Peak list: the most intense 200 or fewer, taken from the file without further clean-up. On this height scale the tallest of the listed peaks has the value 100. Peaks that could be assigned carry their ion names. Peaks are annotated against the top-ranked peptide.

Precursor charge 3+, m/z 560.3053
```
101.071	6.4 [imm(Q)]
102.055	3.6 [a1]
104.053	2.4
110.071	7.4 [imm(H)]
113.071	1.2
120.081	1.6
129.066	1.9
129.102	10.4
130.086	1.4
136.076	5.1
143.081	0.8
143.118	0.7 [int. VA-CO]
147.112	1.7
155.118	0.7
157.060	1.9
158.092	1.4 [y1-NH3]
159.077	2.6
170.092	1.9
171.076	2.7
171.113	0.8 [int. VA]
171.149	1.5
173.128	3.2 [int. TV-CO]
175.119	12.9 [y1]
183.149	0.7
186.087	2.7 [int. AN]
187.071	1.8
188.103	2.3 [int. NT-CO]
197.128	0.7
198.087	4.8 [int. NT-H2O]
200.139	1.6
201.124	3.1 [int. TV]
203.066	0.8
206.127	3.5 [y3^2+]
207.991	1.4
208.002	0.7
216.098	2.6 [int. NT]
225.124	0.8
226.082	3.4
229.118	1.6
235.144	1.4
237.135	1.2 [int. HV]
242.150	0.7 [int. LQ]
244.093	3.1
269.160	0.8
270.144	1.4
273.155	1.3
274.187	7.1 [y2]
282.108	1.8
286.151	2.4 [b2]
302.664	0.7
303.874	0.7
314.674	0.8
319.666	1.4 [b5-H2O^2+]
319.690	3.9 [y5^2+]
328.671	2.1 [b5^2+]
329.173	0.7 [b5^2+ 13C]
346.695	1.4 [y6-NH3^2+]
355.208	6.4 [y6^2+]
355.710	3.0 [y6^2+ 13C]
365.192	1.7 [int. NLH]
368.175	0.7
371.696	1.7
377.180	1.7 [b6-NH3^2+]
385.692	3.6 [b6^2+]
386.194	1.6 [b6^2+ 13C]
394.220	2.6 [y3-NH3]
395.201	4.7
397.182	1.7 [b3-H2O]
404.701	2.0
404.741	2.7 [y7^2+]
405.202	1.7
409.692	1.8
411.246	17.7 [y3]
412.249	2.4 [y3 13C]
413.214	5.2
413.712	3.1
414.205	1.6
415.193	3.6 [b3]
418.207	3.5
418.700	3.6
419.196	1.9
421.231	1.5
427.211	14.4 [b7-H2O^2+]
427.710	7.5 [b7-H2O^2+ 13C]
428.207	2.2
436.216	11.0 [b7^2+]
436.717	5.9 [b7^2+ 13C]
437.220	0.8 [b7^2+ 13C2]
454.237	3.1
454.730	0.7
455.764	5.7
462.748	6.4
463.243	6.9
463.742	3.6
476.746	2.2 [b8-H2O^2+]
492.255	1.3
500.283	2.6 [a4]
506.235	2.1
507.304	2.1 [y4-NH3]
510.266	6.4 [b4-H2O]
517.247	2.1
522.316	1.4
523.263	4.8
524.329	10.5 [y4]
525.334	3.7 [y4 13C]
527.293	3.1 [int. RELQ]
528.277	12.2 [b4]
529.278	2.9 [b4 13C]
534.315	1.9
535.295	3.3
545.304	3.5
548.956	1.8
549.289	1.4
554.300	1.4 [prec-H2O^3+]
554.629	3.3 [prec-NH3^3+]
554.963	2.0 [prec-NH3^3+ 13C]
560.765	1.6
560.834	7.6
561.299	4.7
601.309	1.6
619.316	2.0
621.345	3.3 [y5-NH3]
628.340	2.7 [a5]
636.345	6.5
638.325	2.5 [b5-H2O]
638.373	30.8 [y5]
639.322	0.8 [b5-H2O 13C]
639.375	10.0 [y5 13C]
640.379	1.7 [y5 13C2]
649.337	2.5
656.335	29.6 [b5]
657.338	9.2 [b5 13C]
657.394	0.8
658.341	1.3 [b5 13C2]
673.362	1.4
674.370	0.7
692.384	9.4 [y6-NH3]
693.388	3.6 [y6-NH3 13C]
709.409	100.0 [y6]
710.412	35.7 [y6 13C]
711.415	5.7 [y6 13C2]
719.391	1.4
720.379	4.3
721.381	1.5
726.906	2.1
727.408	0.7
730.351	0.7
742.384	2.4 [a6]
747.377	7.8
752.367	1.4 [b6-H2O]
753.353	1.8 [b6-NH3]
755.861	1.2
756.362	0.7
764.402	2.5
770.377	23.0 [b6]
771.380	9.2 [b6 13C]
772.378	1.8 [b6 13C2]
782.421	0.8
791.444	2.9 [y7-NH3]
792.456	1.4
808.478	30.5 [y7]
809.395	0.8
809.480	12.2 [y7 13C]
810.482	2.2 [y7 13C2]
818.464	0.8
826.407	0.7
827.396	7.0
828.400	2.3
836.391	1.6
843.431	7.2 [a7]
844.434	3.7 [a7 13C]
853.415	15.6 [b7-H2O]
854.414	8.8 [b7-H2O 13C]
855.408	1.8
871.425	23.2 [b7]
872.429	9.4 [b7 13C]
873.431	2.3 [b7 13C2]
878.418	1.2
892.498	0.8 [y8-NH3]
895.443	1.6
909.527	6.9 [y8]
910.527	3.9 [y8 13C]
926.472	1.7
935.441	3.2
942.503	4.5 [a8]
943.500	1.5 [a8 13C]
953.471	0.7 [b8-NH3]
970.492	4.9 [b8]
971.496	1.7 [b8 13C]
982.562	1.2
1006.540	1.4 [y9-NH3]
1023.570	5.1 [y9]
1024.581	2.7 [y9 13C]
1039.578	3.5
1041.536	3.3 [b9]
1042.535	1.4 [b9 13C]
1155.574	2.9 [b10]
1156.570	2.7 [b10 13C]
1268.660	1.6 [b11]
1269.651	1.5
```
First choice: ERELQNTVANLHVR
Match confidence: 0.99
Modified residues: none | Elemental formula: C70H119N25O23 | Calculated monoisotopic mass: 1677.8911 Da | Precursor mass error: +1.8 ppm | Bond coverage: 12 of 13 | Protein: Secretory carrier-associated membrane protein 2 (SCAMP2, O15127) | Residues: 103-116 | Species: Homo sapiens | Observed mass: 1677.894 Da | Order taken from the database: E1-R2

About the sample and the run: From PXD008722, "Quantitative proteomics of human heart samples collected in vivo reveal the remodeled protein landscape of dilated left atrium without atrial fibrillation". Taxon: Homo sapiens. The sample: material: right atrium biopsy; clinical group: mitral valve regurgitation; fraction: 1. For digestion, trypsin was used. Acquisition details: instrument Q Exactive, fragmentation HCD.